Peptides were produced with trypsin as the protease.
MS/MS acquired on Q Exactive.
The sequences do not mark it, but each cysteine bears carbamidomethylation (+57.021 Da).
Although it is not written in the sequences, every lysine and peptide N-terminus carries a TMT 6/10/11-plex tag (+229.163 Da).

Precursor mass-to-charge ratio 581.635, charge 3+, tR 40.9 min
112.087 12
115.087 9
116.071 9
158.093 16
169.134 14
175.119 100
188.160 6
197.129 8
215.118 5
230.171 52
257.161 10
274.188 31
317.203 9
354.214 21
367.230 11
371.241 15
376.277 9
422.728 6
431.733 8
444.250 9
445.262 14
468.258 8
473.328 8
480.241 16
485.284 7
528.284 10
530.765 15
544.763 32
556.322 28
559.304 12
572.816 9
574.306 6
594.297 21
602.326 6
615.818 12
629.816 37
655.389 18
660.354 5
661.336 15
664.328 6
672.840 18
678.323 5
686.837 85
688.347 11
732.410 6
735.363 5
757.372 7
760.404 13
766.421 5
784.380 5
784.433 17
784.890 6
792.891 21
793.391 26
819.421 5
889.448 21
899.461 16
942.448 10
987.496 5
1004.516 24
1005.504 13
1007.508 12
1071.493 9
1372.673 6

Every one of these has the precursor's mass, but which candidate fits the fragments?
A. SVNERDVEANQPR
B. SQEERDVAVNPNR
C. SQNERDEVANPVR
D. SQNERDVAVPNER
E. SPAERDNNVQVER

C
Matched b and y fragment ions: 4 for A, 5 for B, 21 for C, 11 for D and 5 for E.

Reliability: 0.99
Peaks accounted for: [(175.119, "y1"), (274.188, "y2"), (371.241, "y3"), (485.284, "y4"), (556.322, "y5"), (655.389, "y6"), (784.433, "y7"), (899.461, "y8"), (528.284, "y9^2+"), (317.203, "b1"), (445.262, "b2"), (559.304, "b3"), (688.347, "b4"), (422.728, "b5^2+"), (480.241, "b6^2+"), (544.763, "b7^2+"), (594.297, "b8^2+"), (629.816, "b9^2+"), (1372.673, "b10"), (686.837, "b10^2+"), (735.363, "b11^2+"), (158.093, "y1-17"), (257.161, "y2-17"), (354.214, "y3-17"), (468.258, "y4-17"), (766.421, "y7-18"), (942.448, "b6-17"), (1071.493, "b7-17"), (678.323, "b10-17^2+"), (660.354, "a4"), (169.134, "PV-28 internal"), (197.129, "PV internal"), (112.087, "immonium R-17"), (230.171, "tag ion")]